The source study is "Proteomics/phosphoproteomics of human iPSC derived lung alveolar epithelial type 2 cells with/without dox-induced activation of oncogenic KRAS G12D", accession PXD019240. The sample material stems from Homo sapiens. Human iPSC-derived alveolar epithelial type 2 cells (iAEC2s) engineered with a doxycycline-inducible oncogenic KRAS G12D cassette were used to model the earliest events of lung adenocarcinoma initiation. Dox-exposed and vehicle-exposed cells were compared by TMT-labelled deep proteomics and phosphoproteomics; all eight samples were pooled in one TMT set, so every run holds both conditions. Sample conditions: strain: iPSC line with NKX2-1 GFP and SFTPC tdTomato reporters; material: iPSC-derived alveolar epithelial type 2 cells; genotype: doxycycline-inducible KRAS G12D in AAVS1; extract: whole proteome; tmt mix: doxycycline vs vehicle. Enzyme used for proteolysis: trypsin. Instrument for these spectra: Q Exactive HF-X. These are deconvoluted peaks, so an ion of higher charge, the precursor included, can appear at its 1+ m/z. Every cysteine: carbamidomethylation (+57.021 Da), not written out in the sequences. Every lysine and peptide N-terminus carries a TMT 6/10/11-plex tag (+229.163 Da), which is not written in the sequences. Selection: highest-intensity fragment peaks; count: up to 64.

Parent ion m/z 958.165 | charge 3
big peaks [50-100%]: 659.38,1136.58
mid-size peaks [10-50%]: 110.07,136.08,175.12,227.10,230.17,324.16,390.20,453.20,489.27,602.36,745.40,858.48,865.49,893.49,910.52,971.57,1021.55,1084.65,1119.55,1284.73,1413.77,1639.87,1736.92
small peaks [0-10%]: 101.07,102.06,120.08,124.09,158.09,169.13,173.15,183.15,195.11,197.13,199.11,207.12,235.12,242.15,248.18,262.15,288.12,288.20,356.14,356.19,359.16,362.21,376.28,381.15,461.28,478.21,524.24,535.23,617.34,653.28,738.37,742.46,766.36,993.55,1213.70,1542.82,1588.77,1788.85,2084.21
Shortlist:
  CVLGPHQDPPEEAELLLQNLQSR: high, 99%
Intensity explained: 85%
Protein: tRNA endonuclease ANKZF1 (ANKZF1, Q9H8Y5)
Position in protein: 180-202
Organism: Homo sapiens
Observed mass: 2871.473 Da
Marked peaks:
Imm-Q	101.07
Imm-E	102.06
Imm-H	110.07
y1-NH3	158.09
y1	175.12
internal PP	195.11
internal PE-CO	199.11
internal PH-CO	207.12
internal PE	227.10
tag ion	230.17
internal PH	235.12
internal LQ	242.15
y2	262.15
internal PPE	324.16
internal PEE	356.14
internal LQN	356.19
a1	362.21
internal HQD	381.15
b1	390.20
internal PPEE	453.20
a2	461.28
internal PHQD	478.21
b2	489.27
internal PPEEA	524.24
b3	602.36
y5	617.34
internal PPEEAE	653.28
b4	659.38
y6	745.40
y7	858.48
a6	865.49
b6	893.49
y8	971.57
a7	993.55
b7	1021.55
y9	1084.65
b8-NH3	1119.55
b8	1136.58
y10	1213.70
y11	1284.73
y12	1413.77
y13	1542.82
b12	1588.77
y14	1639.87
y15	1736.92
b14	1788.85